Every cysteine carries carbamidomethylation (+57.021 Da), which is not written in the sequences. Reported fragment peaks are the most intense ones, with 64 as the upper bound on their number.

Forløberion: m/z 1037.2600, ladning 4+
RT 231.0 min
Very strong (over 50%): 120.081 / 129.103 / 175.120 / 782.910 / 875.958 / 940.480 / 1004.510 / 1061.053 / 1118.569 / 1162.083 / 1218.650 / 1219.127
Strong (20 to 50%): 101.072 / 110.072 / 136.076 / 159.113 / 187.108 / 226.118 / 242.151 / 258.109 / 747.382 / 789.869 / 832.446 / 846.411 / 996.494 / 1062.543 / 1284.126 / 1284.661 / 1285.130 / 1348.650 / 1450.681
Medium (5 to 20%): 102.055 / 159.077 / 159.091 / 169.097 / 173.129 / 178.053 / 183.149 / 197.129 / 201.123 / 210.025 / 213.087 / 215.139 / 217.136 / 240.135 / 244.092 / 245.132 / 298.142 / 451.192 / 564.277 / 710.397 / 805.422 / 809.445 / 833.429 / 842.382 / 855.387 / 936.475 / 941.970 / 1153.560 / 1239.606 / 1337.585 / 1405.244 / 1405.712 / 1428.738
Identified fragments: {"y1": 175.120, "y6": 710.397, "y7": 809.445, "y13^2": 747.382, "y14^2": 782.910, "y15^2": 832.446, "y16^2": 875.958, "y17^2": 940.480, "y18^2": 1004.510, "y19^2": 1061.053, "y20^2": 1118.569, "y21^2": 1162.083, "y23^2": 1284.126, "b2": 187.108, "b13": 1337.585, "b14": 1450.681, "b15^2": 789.869, "b16^2": 855.387, "y21-NH3^2": 1153.560, "b2-H2O": 169.097, "b3-H2O": 240.135, "a2": 159.113, "int. SA": 159.077, "int. LS-CO": 173.129, "int. LT-H2O": 197.129, "int. LS": 201.123, "int. LT": 215.139, "int. ML-CO": 217.136, "int. PQ": 226.118, "int. LQ": 242.151, "int. ADG": 244.092, "int. ML": 245.132, "int. QE": 258.109, "int. PTHD": 451.192, "int. PTHDI": 564.277, "immonium Q": 101.072, "immonium E": 102.055, "immonium H": 110.072, "immonium Y": 136.076}
Call: VSADGSQEPTHDILQMLSDLQESVASSRPQEVSAYLTR at M+1
Certainty: 0.90
Elemental formula: C174H282N50O65S
Calculated mass: 4144.0019 Da
Share of listed intensity explained: 68%
Protein match: Armadillo repeat-containing protein 6 (ARMC6, Q6NXE6)
Residues: 79-116
Species: Homo sapiens
Neutral mass: 4145.011 Da (M+1 peak)
Stretches of unproven order: V1-S2, A3-I13, S26-E31, S33-T37

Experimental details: The sample analysed here came from Homo sapiens. Experimental condition: material: peripheral blood mononuclear cells; treatment: inflammatory stimulation plus dexamethasone; extract: cytoplasmic proteins. Digestion of the proteins employed trypsin. Frag. method: HCD.